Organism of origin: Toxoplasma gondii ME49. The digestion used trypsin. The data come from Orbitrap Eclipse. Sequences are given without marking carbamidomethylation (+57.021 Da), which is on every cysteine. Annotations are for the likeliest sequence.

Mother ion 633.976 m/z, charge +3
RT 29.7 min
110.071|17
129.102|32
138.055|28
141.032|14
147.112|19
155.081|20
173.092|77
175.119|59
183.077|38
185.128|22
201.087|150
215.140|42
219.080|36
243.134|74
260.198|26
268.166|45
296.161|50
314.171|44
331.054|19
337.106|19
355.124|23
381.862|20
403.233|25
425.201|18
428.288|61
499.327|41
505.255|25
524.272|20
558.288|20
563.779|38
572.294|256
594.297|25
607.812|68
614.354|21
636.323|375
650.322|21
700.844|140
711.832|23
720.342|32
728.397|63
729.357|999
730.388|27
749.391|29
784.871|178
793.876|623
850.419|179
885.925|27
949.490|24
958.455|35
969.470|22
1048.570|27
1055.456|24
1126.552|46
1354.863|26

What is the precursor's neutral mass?
Take the m/z, subtract 1.00728, multiply what remains by 3, and you get 1898.906 Da.

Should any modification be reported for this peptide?
No reportable modification.

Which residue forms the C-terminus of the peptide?
Arginine [R].

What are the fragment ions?
175.119 [y1] | 403.233 [y3] | 572.294 [y10^2] | 607.812 [y11^2] | 636.323 [y12^2] | 700.844 [y13^2] | 729.357 [y14^2] | 793.876 [y15^2] | 850.419 [y16^2] | 201.087 [b2] | 314.171 [b3] | 958.455 [y8-NH3] | 1126.552 [y10-NH3] | 563.779 [y10-NH3^2] | 720.342 [y14-H2O^2] | 784.871 [y15-H2O^2] | 183.077 [b2-H2O] | 296.161 [b3-H2O] | 425.201 [b4-H2O] | 173.092 [a2] | 185.128 [int AL] | 215.140 [int LE-CO] | 243.134 [int LE]

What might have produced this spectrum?
#1 EALEGEGAPAASREEVER	high
Probable co-eluting peptide: QGHTVAM(+15.99)TGDGVNDAPALK/3 at m/z 633.31, with 147.112 [y1] | 260.198 [y2] | 428.288 [y4] | 499.327 [y5] | 594.297 [b6] | 614.354 [y6] | 728.397 [y7]